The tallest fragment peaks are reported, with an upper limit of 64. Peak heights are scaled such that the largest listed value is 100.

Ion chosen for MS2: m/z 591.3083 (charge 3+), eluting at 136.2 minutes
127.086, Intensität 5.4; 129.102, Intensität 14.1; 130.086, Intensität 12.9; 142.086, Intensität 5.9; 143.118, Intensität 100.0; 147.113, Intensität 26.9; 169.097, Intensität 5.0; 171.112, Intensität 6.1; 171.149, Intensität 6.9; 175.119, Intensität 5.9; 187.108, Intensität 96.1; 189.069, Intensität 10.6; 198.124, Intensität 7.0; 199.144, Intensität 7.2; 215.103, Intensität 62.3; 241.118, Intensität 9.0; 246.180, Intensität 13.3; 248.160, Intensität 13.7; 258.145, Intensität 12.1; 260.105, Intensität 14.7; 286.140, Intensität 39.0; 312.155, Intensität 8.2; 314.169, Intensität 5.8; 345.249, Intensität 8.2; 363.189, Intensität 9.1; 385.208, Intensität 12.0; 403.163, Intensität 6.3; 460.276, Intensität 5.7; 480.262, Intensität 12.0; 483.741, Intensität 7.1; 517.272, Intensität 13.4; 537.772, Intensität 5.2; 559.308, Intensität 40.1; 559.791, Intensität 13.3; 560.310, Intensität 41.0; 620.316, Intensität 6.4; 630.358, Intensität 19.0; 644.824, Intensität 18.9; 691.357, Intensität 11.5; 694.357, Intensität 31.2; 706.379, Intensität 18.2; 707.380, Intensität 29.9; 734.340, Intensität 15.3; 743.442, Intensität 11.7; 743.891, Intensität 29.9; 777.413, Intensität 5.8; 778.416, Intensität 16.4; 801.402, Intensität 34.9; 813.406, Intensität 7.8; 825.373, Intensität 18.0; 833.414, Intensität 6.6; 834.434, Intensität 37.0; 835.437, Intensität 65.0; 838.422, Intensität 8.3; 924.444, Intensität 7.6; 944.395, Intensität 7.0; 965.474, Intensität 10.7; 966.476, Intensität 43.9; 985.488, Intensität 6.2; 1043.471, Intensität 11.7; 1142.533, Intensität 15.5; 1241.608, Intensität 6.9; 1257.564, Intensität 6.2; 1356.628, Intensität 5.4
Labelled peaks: {"y1+": 147.113, "y2+": 246.180, "y3+": 345.249, "y4+": 460.276, "y8++": 480.262, "y9++": 537.772, "y11++": 644.824, "y12++": 694.357, "y13++": 743.891, "y14++": 801.402, "b1+": 171.112, "b2+": 286.140, "b3+": 385.208, "b7+": 813.406, "y1-H2O+": 129.102, "y1-NH3+": 130.086, "a1+": 143.118, "a2+": 258.145, "int(DVV)": 314.169}
Assignment: [Carbamidomethyl]-IDVVVDDERVDDVVK (85%); another sequence or form (15%)
Mods: carbamidomethylation on the N-terminus
Molecular formula: C75H126N20O29
Calculated monoisotopic mass: 1770.9000 Da

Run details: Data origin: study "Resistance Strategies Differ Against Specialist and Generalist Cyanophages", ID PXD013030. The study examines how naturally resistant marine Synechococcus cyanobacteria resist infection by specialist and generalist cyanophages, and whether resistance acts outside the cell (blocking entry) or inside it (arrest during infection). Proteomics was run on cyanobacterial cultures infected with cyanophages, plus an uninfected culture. Sample details: organism: Synechococcus; treatment: cyanophage infection. The enzyme used for digestion was trypsin. Acquisition: HCD on Q Exactive.